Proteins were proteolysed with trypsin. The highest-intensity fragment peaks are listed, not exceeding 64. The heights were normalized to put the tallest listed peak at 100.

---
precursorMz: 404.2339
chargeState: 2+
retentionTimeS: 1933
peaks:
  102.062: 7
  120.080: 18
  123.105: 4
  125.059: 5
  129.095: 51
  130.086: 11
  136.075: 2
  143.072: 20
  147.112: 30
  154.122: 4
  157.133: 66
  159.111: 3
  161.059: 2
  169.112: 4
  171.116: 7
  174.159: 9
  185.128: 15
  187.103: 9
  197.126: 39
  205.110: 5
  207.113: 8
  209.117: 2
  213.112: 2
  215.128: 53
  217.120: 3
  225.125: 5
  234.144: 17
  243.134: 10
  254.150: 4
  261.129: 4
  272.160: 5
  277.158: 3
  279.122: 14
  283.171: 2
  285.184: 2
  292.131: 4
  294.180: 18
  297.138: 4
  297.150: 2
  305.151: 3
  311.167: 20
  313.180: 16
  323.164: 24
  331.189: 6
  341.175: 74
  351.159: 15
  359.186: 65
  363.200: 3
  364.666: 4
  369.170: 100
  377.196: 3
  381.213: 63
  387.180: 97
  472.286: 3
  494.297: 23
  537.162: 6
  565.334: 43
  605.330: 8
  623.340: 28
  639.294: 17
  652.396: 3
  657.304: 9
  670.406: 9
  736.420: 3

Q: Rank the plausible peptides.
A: AIELFSK, probability 90% / EIAISFK, probability 5%
Different peptides fit this precursor.

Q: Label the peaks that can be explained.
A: 157.133: a(2), 381.213: y(3), 147.112: y(1), 623.340: y(5), 494.297: y(4), 120.080: immonium F, 234.144: y(2), 185.128: b(2), 130.086: y(1)-NH3, 605.330: y(5)-H2O, 217.120: y(2)-NH3, 363.200: y(3)-H2O, 736.420: y(6)

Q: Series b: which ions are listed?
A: b2.